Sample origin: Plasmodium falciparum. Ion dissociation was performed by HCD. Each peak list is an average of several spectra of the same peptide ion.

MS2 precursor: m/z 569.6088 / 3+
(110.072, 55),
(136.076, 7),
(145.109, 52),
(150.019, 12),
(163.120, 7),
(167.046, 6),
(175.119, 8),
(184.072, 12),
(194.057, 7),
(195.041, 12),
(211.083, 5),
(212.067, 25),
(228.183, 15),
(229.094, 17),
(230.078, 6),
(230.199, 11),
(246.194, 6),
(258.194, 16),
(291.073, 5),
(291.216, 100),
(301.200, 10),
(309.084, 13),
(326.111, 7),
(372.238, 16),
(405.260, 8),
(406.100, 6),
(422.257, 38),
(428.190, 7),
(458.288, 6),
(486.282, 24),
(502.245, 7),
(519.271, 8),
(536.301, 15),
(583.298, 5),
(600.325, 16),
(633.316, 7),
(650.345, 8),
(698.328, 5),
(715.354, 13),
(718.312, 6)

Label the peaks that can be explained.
[(291.216, "y1 +K[iTRAQ4plex]"), (422.257, "y2 +M"), (536.301, "y3 +N"), (650.345, "y4 +N"), (258.194, "b1 +[iTRAQ4plex]-I"), (372.238, "b2 +N"), (486.282, "b3 +N"), (600.325, "b4 +N"), (715.354, "b5 +D"), (519.271, "y3-NH3"), (633.316, "y4-NH3"), (583.298, "b4-NH3"), (698.328, "b5-NH3"), (230.199, "a1"), (458.288, "a3"), (229.094, "int. NN"), (230.078, "int. ND"), (145.109, "whole tag")]

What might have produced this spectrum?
{"[iTRAQ4plex]-INNNDNNNNNMK[iTRAQ4plex]": "99%"}

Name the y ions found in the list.
y1, y2, y3 and y4.

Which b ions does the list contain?
b1, b2, b3, b4 and b5.

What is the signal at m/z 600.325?
Peak at m/z 600.325, assigned b4: the first 4 residues (INNN), charge 1+.